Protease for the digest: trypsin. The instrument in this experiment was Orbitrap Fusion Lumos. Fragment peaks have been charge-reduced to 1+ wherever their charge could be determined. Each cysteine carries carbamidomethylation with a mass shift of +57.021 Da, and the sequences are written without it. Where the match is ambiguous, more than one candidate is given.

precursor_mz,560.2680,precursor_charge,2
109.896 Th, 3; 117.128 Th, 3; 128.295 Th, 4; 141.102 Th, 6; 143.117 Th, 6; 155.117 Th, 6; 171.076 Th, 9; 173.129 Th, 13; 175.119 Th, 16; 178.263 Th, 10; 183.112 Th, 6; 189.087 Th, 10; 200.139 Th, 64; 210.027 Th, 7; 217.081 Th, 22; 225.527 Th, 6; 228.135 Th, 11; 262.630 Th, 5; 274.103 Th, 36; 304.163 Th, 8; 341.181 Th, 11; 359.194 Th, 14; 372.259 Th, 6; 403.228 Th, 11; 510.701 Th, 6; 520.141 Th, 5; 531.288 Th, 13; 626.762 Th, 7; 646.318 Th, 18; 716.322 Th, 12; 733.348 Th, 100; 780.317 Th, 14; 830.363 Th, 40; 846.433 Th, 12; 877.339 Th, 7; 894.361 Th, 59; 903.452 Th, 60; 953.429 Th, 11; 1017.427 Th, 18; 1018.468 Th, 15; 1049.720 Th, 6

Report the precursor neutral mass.
Using (m/z − 1.00728) × 2, the mass is 1118.521 Da.

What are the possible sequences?
TDGLSDQVER (prob. 99%)

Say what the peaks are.
175.119 (y1) | 189.087 (a2) | 200.139 (int. QV-CO) | 217.081 (b2) | 228.135 (int. QV) | 274.103 (b3) | 304.163 (y2) | 403.228 (y3) | 531.288 (y4) | 646.318 (y5) | 716.322 (y6-NH3) | 733.348 (y6) | 846.433 (y7) | 903.452 (y8) | 1018.468 (y9)

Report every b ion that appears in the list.
b2 and b3.

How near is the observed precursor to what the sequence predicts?
The m/z should be 560.2675 in theory, so the error is +1.0 ppm.

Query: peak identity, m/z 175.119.
The peak at m/z 175.119 is the ion y1, which here means the last residue (R), charge 1+.